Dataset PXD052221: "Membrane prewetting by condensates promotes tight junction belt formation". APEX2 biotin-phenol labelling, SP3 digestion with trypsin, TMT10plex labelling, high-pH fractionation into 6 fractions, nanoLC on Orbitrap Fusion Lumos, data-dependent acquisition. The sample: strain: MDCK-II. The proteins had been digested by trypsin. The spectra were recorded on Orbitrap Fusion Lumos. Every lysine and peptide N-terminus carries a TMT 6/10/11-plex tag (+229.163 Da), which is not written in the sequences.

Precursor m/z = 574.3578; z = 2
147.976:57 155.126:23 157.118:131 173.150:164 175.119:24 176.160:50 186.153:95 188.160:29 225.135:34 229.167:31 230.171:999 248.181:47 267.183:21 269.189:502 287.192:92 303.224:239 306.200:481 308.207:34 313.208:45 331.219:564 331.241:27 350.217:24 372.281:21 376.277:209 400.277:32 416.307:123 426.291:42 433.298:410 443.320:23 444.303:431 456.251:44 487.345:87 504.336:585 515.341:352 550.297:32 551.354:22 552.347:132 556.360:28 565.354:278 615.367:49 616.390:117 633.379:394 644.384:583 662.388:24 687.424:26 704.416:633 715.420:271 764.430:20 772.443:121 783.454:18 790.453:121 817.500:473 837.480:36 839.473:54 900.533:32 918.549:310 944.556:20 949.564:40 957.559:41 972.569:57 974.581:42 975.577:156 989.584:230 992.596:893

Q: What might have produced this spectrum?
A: TLAEAGK
P(correct): 0.99

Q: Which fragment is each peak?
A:
- 230.17: intact tag
- 303.22: a1
- 331.22: b1
- 376.28: y1
- 416.31: a2
- 426.29: b2-H2O
- 433.30: y2
- 444.30: b2
- 487.35: a3
- 504.34: y3
- 515.34: b3
- 565.35: prec-H2O^2
- 615.37: y4-H2O
- 616.39: a4
- 633.38: y4
- 644.38: b4
- 687.42: a5
- 704.42: y5
- 715.42: b5
- 772.44: b6
- 817.50: y6

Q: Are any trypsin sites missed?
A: No missed sites.

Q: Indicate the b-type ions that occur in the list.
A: b1, b2, b3, b4, b5 and b6.

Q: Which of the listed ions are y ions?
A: y1, y2, y3, y4, y5 and y6.

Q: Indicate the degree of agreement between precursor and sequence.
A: theoretical_mz=574.3580; error=-0.3 ppm.